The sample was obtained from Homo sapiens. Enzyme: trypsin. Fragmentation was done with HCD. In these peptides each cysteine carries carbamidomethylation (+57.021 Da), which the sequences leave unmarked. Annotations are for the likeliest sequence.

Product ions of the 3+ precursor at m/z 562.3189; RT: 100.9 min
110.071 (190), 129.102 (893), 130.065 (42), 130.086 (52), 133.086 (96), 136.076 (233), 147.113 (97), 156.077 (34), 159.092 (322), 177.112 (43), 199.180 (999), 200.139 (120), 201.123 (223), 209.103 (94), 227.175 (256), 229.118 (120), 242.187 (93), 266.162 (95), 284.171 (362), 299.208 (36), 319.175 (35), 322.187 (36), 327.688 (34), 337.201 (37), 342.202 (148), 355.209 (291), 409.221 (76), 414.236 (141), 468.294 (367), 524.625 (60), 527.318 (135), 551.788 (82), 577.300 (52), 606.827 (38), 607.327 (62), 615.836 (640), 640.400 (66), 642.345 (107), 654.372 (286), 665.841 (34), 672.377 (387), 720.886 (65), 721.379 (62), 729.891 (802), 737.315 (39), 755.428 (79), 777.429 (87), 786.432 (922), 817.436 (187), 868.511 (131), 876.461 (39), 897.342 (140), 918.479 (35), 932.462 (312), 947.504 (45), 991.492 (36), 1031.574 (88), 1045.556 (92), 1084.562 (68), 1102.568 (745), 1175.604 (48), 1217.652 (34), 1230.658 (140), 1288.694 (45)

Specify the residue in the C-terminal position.
Residue: lysine (K).

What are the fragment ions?
Imm-H 110.071
y1-18 129.102
y1-17 130.086
Imm-Y 136.076
y1 147.113
Imm-W 159.092
a2 199.180
int. LD-28 201.123
int. AH 209.103
b2 227.175
int. LD 229.118
int. IK 242.187
y2-18 266.162
y2 284.171
int. IKG 299.208
y5-17^2 319.175
int. LAH 322.187
y5^2 327.688
y3-18 337.201
b3 342.202
y3 355.209
y6^2 409.221
int. DIKG 414.236
y4 468.294
y13^3 524.625
y9^2 551.788
y10-18^2 606.827
y10-17^2 607.327
y10^2 615.836
b6 640.400
y5 654.372
y11^2 672.377
y12-18^2 720.886
y12-17^2 721.379
y12^2 729.891
y13-18^2 777.429
y13^2 786.432
y6 817.436
b8 868.511
y7 932.462
b9 1031.574
y8 1045.556
y9-18 1084.562
y9 1102.568
b10 1217.652
y10 1230.658

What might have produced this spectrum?
ILDIKGIDYWLAHK (very strong)